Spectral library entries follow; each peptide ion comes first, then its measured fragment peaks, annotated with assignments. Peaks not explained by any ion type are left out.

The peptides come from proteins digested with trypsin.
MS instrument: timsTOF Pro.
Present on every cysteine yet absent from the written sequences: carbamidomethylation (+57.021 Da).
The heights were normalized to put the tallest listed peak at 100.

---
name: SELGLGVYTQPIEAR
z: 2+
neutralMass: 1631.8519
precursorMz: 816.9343
mz: [375.197, 387.186, 472.273, 482.257, 500.270, 539.283, 557.293, 585.333, 623.853, 628.366, 652.348, 656.367, 713.393, 814.439, 819.418, 920.473, 977.505, 1076.576, 1133.596, 1246.682, 1416.787]
intensity: [6, 33, 21, 6, 26, 12, 13, 49, 7, 6, 9, 21, 18, 35, 9, 9, 100, 35, 69, 11, 29]
ion: ["y3", "b4", "a5", "b5-H2O", "b5", "b6-H2O", "b6", "y5", "y11^2", "a7", "y12^2", "b7", "y6", "y7", "b8", "b9", "y8", "y9", "y10", "y11", "y13"]
ID confidence: 99%

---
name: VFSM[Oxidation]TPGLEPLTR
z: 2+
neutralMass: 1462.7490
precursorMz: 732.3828
mz: [219.147, 247.142, 316.164, 318.109, 334.173, 336.120, 382.142, 397.207, 463.199, 481.211, 483.191, 483.275, 486.302, 518.262, 554.261, 564.245, 582.258, 615.346, 700.383, 728.431, 785.452, 849.417, 864.484, 882.502, 965.541, 983.551, 1112.575, 1130.581, 1153.617, 1199.610, 1217.616, 1346.671, 1364.682]
intensity: [2, 1, 2, 4, 5, 2, 1, 2, 3, 4, 3, 4, 16, 2, 4, 4, 8, 7, 2, 5, 12, 1, 3, 100, 2, 29, 3, 4, 5, 11, 13, 6, 4]
ion: ["a2", "b2", "b3-H2O", "int SM[Oxidation]T-H2O", "b3", "int SM[Oxidation]T", "int FSM[Oxidation]", "int PGLE", "b4-H2O", "b4", "int FSM[Oxidation]T", "y9-H2O^2", "y4", "b5-CH4SO", "a5", "b5-H2O", "b5", "y5", "p-CH4SO^2", "y6", "y7", "b8", "y8-H2O", "y8", "y9-H2O", "y9", "y10-H2O", "y10", "y11-CH4SO", "y11-H2O", "y11", "y12-H2O", "y12"]
ID confidence: 99%

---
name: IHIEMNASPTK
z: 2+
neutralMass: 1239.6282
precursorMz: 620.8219
mz: [251.149, 327.200, 345.214, 364.233, 380.191, 432.244, 493.271, 503.278, 555.268, 564.278, 612.314, 617.324, 624.320, 738.363, 748.364, 809.389, 859.389, 877.403, 990.490]
intensity: [25, 7, 47, 11, 10, 38, 9, 13, 10, 90, 8, 21, 11, 12, 26, 14, 17, 64, 100]
ion: ["b2", "y3-H2O", "y3", "b3", "int HIE", "y4", "b4", "y5", "y10-H2O^2", "y10^2", "p-NH3^2", "y6", "b5", "b6", "y7", "b7", "y8-H2O", "y8", "y9"]
ID confidence: 99%

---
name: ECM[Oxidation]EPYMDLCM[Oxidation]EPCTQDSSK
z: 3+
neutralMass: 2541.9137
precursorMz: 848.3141
mz: [277.084, 308.073, 419.104, 436.202, 437.113, 507.188, 548.148, 564.259, 566.155, 602.224, 665.309, 670.745, 679.753, 680.256, 727.290, 808.259, 825.338, 826.273, 904.377, 922.392, 939.299, 957.313, 980.384, 989.392, 1033.422, 1051.433, 1054.333, 1072.338, 1073.340, 1185.418, 1198.472, 1345.462, 1471.592, 1522.605]
intensity: [3, 3, 13, 6, 7, 8, 10, 8, 8, 4, 12, 7, 9, 12, 2, 6, 5, 18, 6, 100, 3, 15, 4, 3, 6, 12, 3, 13, 14, 8, 19, 8, 8, 4]
ion: ["int M[Oxidation]E", "int CM[Oxidation]", "b3-H2O", "y4", "b3", "int PYMD", "b4-H2O", "y5", "b4", "int PCTQD", "y6", "y11-H2O^2", "y11^2", "y11^2+i", "y12-H2O^2", "b6-H2O", "y7", "b6", "y8-H2O", "y8", "b7-H2O", "b7", "y16-H2O^2", "y16^2", "y9-H2O", "y9", "b8-H2O", "b8", "b8+i", "b9", "y10", "b10", "y12", "y13-CH4SO"]
ID confidence: 99%